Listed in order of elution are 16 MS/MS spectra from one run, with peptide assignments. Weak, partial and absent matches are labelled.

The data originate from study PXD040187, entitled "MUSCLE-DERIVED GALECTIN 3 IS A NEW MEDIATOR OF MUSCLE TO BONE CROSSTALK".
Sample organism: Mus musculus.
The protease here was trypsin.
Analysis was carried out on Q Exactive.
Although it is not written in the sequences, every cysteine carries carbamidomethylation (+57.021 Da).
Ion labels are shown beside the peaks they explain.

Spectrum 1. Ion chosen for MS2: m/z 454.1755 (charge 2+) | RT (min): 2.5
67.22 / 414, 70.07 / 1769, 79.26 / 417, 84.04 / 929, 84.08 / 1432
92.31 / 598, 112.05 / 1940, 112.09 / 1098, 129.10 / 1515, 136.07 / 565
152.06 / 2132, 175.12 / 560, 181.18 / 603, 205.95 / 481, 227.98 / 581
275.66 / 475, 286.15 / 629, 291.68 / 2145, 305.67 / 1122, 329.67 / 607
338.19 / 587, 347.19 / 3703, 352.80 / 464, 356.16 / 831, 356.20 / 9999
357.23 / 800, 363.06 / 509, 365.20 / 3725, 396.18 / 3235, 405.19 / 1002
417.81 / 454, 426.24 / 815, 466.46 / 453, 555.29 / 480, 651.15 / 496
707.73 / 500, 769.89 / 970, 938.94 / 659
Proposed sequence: unassigned

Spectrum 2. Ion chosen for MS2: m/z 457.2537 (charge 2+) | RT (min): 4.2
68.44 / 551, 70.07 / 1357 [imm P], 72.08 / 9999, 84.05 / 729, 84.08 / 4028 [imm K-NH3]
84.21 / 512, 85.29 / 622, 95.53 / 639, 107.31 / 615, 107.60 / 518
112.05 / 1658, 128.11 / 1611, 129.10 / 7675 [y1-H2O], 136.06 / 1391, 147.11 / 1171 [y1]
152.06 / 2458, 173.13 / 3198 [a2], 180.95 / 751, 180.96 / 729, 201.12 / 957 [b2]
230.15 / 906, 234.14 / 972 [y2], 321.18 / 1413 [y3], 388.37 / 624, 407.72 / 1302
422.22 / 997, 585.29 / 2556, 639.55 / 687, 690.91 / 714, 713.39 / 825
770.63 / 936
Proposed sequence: LSPTPPSSK 65% or other 35%

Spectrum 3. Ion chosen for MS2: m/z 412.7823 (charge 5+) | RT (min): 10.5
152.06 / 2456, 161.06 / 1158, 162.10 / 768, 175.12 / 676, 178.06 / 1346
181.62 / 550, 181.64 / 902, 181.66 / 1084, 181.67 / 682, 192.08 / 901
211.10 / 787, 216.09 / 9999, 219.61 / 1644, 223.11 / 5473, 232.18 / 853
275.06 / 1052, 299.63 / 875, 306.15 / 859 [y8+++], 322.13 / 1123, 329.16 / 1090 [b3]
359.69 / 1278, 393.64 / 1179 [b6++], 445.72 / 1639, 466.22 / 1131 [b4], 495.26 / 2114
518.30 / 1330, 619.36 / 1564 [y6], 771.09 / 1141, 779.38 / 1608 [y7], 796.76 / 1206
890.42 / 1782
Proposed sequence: DGRHCCPGGFHCSARGTK 90%
Calculated mass: 2058.8683 Da; Explained intensity: 15%; Taxon: Mus musculus; Order not shown by the fragments: D1-R3, P7-F10, S13-K18

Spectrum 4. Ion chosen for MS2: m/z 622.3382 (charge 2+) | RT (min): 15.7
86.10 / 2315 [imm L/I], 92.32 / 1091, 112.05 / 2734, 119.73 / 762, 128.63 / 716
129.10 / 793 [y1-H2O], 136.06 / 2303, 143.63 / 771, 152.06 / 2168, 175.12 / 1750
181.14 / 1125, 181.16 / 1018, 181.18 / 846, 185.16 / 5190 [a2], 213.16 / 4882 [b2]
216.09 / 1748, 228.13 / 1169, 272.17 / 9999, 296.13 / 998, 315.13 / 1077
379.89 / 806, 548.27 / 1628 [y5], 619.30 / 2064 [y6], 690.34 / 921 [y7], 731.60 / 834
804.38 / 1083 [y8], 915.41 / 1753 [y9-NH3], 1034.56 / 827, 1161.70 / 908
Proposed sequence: VLVQNAAGSQEK 90%
Calculated mass: 1242.6568 Da; Explained intensity: 38%; Taxon: Mus musculus; Order not shown by the fragments: V1-L2, V3-Q4, G8-K12

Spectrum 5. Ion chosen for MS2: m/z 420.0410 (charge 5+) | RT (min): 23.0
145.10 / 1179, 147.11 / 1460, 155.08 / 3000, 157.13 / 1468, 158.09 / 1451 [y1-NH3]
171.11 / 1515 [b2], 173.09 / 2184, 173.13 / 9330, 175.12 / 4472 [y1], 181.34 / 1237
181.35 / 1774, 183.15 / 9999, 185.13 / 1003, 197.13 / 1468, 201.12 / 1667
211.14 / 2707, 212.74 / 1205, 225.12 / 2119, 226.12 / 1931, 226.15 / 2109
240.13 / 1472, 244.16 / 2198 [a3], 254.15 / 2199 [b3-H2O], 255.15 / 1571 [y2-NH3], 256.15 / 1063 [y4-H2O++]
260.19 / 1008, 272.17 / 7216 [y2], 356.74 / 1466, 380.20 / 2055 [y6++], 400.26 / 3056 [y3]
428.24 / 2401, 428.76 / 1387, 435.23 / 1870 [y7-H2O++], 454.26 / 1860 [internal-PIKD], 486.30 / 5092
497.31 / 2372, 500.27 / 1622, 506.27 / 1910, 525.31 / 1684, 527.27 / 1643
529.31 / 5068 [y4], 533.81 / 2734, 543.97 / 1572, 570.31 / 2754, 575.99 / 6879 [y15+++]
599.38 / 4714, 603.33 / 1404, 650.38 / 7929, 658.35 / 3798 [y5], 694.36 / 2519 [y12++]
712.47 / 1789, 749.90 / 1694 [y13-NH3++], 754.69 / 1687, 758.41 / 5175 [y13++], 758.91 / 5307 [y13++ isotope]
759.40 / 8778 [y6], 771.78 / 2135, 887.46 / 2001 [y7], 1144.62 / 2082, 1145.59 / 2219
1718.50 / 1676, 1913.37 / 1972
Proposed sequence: VATVPIKDKGTVQTEEKPR 99%
Calculated mass: 2095.1637 Da; Explained intensity: 41%; Taxon: Mus musculus; Order not shown by the fragments: V1-A2, T3-V4, P5-I6, D8-V12

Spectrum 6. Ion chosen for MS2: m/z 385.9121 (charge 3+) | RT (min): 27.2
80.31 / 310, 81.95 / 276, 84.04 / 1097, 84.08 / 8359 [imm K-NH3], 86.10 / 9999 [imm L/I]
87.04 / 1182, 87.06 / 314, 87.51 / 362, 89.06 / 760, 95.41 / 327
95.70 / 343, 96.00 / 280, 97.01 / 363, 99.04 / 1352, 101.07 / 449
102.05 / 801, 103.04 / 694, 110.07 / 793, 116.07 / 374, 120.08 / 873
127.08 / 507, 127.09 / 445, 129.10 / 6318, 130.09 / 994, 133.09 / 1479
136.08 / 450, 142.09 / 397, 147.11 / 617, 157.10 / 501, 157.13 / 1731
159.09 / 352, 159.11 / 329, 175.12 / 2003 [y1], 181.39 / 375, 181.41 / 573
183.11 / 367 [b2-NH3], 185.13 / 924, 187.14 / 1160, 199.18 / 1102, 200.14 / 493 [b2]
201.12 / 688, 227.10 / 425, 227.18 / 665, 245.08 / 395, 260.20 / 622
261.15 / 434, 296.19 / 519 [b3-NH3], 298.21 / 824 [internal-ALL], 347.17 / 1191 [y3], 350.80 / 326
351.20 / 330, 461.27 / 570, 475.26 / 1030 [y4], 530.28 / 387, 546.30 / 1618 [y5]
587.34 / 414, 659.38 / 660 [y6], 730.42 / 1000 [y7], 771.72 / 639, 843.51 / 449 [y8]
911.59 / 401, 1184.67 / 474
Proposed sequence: KALLALAKGDR 99%
Calculated mass: 1154.7135 Da; Explained intensity: 44%; Taxon: Mus musculus; Order not shown by the fragments: K1-A2, G9-D10

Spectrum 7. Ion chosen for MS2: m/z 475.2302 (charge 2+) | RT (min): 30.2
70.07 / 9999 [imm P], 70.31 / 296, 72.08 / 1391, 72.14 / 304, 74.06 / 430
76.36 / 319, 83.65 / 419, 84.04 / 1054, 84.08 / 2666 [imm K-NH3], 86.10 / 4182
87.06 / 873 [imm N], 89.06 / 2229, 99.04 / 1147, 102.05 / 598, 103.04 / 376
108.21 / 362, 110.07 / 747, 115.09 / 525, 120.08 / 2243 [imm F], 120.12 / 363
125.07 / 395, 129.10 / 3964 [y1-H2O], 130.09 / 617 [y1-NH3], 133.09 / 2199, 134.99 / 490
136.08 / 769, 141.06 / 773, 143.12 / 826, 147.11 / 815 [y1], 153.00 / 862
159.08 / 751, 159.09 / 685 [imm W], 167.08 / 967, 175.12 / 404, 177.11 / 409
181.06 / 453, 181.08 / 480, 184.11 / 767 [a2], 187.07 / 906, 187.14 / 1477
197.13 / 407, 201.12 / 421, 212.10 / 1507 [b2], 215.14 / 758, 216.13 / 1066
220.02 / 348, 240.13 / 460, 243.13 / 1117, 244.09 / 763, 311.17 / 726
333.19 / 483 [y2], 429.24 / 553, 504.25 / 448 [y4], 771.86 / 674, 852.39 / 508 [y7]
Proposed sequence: PNFSGNWK 80% or other 20%

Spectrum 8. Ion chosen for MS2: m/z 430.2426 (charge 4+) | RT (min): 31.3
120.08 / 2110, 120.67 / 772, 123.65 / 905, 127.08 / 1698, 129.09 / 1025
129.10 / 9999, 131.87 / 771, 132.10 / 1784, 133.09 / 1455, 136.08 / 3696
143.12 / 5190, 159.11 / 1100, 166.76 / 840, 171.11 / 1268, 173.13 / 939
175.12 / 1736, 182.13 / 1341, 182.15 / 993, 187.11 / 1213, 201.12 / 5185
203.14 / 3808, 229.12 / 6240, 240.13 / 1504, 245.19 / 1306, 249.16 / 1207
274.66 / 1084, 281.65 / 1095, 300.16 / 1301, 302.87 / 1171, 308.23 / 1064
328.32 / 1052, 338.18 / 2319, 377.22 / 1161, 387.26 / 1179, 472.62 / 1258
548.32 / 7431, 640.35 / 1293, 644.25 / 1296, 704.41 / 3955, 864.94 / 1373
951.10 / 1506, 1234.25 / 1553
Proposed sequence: no peptide assigned

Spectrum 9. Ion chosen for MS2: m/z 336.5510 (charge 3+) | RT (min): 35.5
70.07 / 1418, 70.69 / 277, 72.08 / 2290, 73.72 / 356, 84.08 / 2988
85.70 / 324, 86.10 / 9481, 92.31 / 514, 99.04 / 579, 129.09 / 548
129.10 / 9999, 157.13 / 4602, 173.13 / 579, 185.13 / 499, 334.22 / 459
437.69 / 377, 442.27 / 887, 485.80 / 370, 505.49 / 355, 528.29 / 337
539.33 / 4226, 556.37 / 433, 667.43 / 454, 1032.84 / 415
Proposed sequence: unidentified

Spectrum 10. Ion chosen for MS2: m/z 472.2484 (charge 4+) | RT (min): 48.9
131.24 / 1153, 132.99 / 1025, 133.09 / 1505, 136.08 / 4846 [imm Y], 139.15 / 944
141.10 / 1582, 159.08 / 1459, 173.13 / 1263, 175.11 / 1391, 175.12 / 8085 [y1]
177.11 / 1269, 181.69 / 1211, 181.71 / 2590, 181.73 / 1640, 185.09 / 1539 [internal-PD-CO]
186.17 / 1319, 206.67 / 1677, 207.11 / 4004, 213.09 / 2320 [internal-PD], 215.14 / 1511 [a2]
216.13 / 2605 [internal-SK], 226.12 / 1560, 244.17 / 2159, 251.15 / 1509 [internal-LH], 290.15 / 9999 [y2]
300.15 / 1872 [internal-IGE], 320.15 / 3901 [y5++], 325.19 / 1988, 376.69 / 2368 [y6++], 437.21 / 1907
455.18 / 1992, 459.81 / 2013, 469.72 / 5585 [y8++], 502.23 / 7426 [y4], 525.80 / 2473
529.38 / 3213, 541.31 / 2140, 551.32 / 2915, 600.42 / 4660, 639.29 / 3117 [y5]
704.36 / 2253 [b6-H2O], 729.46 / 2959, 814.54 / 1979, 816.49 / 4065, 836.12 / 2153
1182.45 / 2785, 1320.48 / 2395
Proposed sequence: ELSKTYIIGELHPDDR 90%
Calculated mass: 1884.9581 Da; Explained intensity: 47%; Taxon: Mus musculus; Order not shown by the fragments: E1-I8, G9-E10, P13-D14

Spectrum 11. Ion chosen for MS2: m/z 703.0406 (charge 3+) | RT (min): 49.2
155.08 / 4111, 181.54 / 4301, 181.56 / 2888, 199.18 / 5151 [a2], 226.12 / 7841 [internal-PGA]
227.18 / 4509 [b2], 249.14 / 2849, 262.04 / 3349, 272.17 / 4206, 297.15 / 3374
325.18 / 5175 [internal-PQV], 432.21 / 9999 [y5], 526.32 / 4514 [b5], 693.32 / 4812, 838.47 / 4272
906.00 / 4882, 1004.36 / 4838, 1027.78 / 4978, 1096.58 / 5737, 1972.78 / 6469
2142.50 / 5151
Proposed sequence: IIEVAPQVATQNVNPTPGATS 60% or other 40%

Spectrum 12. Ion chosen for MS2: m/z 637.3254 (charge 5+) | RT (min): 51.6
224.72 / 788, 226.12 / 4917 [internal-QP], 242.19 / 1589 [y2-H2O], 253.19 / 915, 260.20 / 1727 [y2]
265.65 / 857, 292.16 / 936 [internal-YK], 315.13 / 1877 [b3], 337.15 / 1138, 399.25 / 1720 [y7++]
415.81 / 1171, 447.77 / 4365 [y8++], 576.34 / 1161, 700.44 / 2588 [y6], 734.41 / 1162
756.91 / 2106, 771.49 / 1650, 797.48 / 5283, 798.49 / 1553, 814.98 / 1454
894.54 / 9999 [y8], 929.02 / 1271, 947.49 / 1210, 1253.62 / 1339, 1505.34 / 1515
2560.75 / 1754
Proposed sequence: DAQPQLEEADDDLDSKLNYKPPPQKSLK 60% or other 40%

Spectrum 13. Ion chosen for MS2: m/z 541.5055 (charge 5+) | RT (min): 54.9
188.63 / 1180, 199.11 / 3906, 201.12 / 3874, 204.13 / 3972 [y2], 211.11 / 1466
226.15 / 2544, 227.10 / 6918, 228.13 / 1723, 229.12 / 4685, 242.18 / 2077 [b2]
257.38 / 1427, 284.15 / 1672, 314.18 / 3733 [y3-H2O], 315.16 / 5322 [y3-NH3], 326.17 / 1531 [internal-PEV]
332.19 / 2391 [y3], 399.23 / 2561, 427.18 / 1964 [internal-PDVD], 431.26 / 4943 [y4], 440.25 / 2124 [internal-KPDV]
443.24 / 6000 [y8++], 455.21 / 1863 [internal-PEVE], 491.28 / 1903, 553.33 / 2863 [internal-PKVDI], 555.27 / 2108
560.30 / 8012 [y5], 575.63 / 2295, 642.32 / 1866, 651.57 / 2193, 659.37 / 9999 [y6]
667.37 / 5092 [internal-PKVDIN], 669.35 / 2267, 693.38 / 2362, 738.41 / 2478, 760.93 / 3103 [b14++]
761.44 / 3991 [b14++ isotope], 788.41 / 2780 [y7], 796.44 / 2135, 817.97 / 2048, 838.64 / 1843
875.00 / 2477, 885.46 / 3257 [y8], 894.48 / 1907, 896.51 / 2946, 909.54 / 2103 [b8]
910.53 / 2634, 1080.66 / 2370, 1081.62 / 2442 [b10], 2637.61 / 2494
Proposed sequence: LKKPDVDITAPKVDINAPEVEVQGK 90%
Calculated mass: 2702.4854 Da; Explained intensity: 53%; Taxon: Mus musculus; Order not shown by the fragments: L1-K2, K3-I8, T9-A10, P11-D14, I15-A17, G24-K25

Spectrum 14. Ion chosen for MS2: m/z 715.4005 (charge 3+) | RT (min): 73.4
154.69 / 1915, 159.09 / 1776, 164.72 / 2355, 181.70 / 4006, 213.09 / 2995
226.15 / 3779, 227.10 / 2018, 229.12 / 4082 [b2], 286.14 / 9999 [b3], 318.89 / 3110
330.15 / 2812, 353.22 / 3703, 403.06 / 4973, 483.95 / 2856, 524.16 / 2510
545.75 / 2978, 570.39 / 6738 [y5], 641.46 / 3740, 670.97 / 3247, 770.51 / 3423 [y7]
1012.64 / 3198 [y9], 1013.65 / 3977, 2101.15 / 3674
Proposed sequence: LDGLVDTPTGYIESLPKVVK 90%
Calculated mass: 2143.1776 Da; Explained intensity: 33%; Taxon: Mus musculus; Order not shown by the fragments: L1-D2, L4-Y11, I12-E13, S14-L15, P16-K20

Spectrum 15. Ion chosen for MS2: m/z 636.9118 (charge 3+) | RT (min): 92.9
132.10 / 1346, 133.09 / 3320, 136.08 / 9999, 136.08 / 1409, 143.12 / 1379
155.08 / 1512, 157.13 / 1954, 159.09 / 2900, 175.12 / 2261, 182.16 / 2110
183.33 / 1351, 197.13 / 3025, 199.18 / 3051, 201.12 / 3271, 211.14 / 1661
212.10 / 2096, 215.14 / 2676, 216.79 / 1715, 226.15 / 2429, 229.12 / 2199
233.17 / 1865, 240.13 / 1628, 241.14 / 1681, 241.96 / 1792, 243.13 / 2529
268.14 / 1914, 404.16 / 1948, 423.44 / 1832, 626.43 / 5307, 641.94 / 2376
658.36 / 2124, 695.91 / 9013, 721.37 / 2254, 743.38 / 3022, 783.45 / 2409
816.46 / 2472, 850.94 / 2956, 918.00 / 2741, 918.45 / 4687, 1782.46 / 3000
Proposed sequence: unidentified

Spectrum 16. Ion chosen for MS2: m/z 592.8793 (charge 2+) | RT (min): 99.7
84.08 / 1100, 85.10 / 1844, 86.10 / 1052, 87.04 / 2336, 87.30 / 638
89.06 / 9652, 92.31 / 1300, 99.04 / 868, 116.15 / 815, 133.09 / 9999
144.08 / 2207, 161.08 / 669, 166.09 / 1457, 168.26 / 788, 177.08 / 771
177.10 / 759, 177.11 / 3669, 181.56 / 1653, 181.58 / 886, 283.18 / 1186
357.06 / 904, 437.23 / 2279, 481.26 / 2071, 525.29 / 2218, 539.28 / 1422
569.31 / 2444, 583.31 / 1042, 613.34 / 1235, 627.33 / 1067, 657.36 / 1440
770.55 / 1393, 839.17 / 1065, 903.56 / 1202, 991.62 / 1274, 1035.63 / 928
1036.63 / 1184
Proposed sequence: unassigned